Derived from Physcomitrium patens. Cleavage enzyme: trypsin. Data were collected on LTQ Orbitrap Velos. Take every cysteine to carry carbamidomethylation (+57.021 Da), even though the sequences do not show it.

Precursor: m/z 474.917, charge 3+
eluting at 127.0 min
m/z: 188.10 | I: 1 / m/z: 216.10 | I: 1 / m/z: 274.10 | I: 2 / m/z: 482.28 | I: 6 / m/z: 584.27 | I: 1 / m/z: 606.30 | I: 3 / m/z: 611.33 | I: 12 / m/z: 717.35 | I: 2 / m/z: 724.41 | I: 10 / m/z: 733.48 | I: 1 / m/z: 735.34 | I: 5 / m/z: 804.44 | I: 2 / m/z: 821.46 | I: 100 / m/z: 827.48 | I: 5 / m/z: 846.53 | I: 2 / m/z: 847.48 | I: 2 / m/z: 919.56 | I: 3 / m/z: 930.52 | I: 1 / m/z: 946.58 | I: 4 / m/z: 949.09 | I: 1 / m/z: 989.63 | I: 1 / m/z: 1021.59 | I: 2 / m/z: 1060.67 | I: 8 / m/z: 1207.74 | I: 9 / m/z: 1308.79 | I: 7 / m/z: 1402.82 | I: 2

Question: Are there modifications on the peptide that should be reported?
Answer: Modifications to report: none.

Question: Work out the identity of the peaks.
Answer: 482.28 [y4]; 611.33 [y5 +E]; 724.41 [y6 +L]; 821.46 [y7 +P]; 1021.59 [y9 +SI]; 216.10 [b2 +NT]; 804.44 [y7-NH3]; 584.27 [b6-H2O]; 188.10 [a2]; 274.10 [int. ADS]

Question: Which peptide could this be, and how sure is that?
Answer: NTADSIPLEHVAR, 99%

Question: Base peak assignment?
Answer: m/z 821.46: y7, the last 7 residues (PLEHVAR), charge 1+.